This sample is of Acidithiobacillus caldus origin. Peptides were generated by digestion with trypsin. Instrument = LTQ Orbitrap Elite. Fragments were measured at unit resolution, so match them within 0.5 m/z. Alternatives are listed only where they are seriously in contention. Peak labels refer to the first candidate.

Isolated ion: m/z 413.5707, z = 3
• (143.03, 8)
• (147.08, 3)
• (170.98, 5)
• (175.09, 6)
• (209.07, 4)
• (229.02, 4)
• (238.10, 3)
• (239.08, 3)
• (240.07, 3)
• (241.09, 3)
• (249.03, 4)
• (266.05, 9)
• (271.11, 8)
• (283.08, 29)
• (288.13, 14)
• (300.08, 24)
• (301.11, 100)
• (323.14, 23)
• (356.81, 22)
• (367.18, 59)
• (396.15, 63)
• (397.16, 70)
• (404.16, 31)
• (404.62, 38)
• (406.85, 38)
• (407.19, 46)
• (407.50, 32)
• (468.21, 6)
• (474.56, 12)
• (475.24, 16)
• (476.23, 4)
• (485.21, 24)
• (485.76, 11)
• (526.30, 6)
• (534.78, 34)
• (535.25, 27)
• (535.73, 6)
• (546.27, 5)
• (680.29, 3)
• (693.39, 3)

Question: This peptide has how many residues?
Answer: The peptide has 12 residues.

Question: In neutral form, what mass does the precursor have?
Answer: Neutral mass: 1237.690 Da; formula: (m/z − 1.00728) × 3.

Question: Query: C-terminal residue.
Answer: It is lysine (K).

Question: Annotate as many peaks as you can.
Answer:
* 147.08 = y1
* 404.16 = y3
* 475.24 = y4
* 238.10 = y4++
* 546.27 = y5
* 485.21 = y9++
* 534.78 = y10++
* 356.81 = y10+++
* 170.98 = b2
* 407.19 = b4
* 693.39 = b7
* 143.03 = a2
* 288.13 = b6-NH3++ or b6-H2O++
* 407.50 = prec-H2O+++
* 476.23 = y4 M+1

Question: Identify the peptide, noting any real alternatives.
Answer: GIVHANTAARTK
Chance of being right: 99%

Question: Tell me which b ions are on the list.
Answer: b2, b4 and b7.

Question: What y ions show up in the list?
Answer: y1, y3, y4, y5, y9 and y10.

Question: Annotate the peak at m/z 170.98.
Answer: m/z 170.98 is labelled b2, which refers to the first 2 residues (GI), charge 1+.

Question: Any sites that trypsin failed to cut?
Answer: 1, located after R10.